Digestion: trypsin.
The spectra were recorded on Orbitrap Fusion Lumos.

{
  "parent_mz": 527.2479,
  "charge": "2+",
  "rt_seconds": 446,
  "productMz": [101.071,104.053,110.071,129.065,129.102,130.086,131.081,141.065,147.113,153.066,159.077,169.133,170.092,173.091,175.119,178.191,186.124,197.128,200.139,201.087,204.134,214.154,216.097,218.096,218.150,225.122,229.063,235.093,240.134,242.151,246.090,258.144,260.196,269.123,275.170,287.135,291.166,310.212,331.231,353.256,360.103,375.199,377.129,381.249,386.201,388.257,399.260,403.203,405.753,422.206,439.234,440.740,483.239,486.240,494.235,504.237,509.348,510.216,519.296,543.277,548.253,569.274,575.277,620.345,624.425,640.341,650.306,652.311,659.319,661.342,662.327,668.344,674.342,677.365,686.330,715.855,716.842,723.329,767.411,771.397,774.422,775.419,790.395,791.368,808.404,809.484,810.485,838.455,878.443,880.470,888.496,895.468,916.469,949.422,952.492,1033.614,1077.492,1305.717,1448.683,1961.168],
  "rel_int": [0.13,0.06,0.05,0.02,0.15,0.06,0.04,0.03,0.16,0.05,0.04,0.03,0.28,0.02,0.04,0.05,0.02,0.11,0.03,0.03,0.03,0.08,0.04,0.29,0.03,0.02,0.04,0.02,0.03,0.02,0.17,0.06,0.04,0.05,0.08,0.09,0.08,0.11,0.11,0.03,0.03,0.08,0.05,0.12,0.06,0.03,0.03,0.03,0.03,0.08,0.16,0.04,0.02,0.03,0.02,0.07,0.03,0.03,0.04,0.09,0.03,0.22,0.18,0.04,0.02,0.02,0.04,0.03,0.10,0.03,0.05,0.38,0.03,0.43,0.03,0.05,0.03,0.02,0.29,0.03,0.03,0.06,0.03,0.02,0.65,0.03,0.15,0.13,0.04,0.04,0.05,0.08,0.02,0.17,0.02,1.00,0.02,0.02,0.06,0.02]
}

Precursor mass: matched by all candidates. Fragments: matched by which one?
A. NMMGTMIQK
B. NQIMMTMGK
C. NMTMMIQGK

Answer: A

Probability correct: 0.99
Marked peaks: 101.071 -> Imm-Q, 104.053 -> Imm-M, 129.102 -> y1-H2O, 130.086 -> y1-NH3, 147.113 -> y1, 218.096 -> a2, 229.063 -> b2-NH3, 246.090 -> b2, 258.144 -> y2-NH3, 275.170 -> y2, 360.103 -> b3-NH3, 377.129 -> b3, 388.257 -> y3, 403.203 -> internal-GTMI, 519.296 -> y4, 620.345 -> y5, 677.365 -> y6, 790.395 -> y7-H2O, 791.368 -> y7-NH3, 808.404 -> y7
Probably co-isolated: ASQVVFMSGK [z=2] - 159.077 -> b2, 204.134 -> y2, 287.135 -> b3, 291.166 -> y3, 386.201 -> b4, 422.206 -> y4, 569.274 -> y5, 668.344 -> y6, 767.411 -> y7, 895.468 -> y8